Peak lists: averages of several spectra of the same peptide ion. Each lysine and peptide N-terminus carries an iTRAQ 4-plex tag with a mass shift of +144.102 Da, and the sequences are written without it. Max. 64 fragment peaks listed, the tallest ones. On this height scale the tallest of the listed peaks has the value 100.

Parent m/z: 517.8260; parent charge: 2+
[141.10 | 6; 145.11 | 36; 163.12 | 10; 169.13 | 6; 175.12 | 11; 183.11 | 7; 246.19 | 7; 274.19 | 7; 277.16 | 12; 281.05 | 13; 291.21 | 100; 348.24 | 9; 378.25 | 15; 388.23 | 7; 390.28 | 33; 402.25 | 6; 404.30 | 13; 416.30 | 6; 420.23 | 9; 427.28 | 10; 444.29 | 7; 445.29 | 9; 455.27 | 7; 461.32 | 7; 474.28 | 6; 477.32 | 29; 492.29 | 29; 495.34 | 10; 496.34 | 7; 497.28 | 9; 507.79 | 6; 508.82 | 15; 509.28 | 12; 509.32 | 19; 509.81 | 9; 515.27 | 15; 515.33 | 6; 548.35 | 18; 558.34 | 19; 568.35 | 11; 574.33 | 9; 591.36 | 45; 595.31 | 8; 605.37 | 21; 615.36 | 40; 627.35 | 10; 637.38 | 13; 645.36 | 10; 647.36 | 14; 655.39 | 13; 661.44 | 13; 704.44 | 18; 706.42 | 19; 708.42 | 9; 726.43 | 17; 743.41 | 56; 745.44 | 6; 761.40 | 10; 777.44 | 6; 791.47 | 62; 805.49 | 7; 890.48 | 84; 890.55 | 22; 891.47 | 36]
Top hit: VSLNSVK
Est. probability: 99%
Modified residues: only the fixed ones
Elemental formula: C40[13C]6H83N11[15N]2O13
Theoretical neutral mass: 1033.6375 Da
Backbone bonds with an ion: 6 of 6
Stretches of unproven order: none
Peaks accounted for: 145.11 is tag ion | 274.19 is y1-NH3 | 291.21 is y1 | 390.28 is y2 | 416.30 is a3 | 444.29 is b3 | 477.32 is y3 | 508.82 is precursor-H2O^2 | 558.34 is b4 | 574.33 is y4-NH3 | 591.36 is y4 | 627.35 is b5-H2O | 645.36 is b5 | 704.44 is y5 | 726.43 is b6-H2O | 791.47 is y6

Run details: Species of origin: Plasmodium falciparum. Fragment ions were generated by HCD.